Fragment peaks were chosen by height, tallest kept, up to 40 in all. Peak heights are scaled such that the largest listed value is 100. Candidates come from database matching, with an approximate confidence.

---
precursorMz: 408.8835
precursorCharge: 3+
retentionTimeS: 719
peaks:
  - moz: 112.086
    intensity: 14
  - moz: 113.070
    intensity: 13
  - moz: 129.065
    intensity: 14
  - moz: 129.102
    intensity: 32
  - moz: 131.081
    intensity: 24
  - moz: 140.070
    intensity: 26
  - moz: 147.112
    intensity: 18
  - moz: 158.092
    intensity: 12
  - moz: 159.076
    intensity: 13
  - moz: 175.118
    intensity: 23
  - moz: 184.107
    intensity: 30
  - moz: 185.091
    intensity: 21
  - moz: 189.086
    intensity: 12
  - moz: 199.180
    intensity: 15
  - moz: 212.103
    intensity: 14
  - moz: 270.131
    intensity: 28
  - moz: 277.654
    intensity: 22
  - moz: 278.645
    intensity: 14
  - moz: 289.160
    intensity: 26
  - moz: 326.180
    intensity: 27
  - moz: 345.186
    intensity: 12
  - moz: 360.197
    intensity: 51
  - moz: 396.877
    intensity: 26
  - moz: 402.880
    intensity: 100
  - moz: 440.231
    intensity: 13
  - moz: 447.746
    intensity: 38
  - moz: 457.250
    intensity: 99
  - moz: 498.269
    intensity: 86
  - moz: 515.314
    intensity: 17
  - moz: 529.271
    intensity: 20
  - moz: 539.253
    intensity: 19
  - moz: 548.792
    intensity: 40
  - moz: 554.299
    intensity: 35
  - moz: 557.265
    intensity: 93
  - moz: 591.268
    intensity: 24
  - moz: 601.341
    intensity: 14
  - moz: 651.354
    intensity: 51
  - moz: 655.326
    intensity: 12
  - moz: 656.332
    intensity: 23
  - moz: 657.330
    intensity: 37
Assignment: QTTSRPPPAGGR
Probability correct: 0.99
Formula: C50H85N19O17 | Monoisotopic mass: 1223.6371 Da | Precursor error: -6.9 ppm | Explained intensity: 65% | Bond coverage: 9 of 11 | From protein: Unconventional myosin-Ie (MYO1E, Q12965) | Position in protein: 1031-1042
Peak annotations: 175.118 y1+ | 289.160 y3+ | 360.197 y4+ | 457.250 y5+ | 554.299 y6+ | 277.654 y6++ | 651.354 y7+ | 326.180 y7++ | 447.746 y9++ | 498.269 y10++ | 548.792 y11++ | 158.092 y1-NH3+ | 212.103 b2-H2O+ | 557.265 b5-NH3+ | 278.645 b5-H2O++ | 402.880 precursor-H2O+++ | 129.065 internal AG | 189.086 internal TS | 345.186 internal TSR | 112.086 imm(R-NH3)

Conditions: Sample species: Homo sapiens. Conditions of this sample: strain: A549; material: cell lysate immunoprecipitate; extract: anti-FLAG immunoprecipitation. Digested with trypsin. These are HCD spectra acquired on Orbitrap Exploris 480.